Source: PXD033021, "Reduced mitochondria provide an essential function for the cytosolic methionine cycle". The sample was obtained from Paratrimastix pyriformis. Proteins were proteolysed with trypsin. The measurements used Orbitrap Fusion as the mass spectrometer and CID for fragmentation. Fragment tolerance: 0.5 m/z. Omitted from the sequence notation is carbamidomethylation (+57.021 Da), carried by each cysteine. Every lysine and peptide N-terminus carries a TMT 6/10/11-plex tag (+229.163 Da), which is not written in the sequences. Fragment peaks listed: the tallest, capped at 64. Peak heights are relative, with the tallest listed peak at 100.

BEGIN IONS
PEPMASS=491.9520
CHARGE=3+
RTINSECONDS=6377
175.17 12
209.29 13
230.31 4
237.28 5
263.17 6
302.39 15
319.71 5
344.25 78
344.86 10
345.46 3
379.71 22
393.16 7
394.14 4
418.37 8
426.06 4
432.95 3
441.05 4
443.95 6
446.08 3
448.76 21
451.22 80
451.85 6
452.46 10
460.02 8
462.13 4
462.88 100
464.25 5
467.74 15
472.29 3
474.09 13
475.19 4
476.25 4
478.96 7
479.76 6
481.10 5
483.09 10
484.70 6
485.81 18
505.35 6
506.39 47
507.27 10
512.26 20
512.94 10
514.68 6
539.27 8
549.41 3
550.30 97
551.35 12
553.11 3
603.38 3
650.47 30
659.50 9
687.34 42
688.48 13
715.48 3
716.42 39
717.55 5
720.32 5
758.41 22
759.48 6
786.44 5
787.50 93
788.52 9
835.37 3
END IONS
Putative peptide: YLPLAHVFER (very strong)
Backbone bonds with an ion: 8 of 9
Protein match: Long chain acyl-CoA synthetase 7 (PAPYR_5786, A0ABQ8UL13)
Location: 299-308
Observed mass: 1472.834 Da
Peptide ends: one end was not made by the enzyme
Order taken from the database: F8-E9
Matched peaks: 175.17: y1; 451.22: y3; 550.30: y4; 687.34: y5; 344.25: y5²⁺; 758.41: y6; 379.71: y6²⁺; 484.70: y8²⁺; 393.16: b1; 506.39: b2; 603.38: b3; 302.39: b3²⁺; 716.42: b4; 787.50: b5; 462.88: b6²⁺; 512.26: b7²⁺; 650.47: b9²⁺; 507.27: b2 13C; 551.35: y4 13C; 717.55: b4 13C; 759.48: y6 13C; 788.52: b5 13C